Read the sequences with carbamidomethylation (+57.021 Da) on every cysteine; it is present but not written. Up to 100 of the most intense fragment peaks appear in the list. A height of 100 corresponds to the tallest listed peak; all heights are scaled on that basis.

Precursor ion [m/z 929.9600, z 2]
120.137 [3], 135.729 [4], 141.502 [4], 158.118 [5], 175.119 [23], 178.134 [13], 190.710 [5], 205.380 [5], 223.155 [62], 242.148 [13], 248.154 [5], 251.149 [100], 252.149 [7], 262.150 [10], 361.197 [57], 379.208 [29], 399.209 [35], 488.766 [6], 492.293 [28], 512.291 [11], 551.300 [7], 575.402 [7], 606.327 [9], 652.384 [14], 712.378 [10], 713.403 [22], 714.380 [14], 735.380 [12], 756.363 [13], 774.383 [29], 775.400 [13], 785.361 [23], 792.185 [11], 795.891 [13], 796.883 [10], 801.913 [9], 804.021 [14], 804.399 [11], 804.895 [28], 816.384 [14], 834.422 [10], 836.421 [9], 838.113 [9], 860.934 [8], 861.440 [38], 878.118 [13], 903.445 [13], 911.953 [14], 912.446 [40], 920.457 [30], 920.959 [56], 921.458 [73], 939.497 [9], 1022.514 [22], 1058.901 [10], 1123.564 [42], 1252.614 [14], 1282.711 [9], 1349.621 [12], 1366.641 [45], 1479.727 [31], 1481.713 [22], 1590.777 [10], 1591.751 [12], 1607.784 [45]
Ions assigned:
175.119,y1+
262.150,y2+
399.209,y3+
512.291,y4+
834.422,y7+
1022.514,y9+
1123.564,y10+
1252.614,y11+
1366.641,y12+
1479.727,y13+
1607.784,y14+
804.399,y14++
860.934,y15++
251.149,b2+
379.208,b3+
492.293,b4+
606.327,b5+
735.380,b6+
836.421,b7+
1349.621,y12-NH3+
1590.777,y14-NH3+
795.891,y14-NH3++
361.197,b3-H2O+
223.155,a2+
920.457,precursor-H2O++
920.959,precursor-NH3++
242.148,internal LQ
804.895,y14++ isotope
861.440,y15++ isotope
921.458,precursor-NH3++ isotope
Candidate sequences: {"HLQLNETSTANHIHSR selected as M+1": "90%"}
Calculated mass: 1856.9242 Da; Residues whose order the peaks leave open: S8-T9, A10-H12

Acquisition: The sample derives from Homo sapiens. Sample conditions: run type: fraction series; strain: HEK293; material: cells; dose: 250 µg peptide; fraction: 06. Protease: trypsin. Fragmentation used: HCD.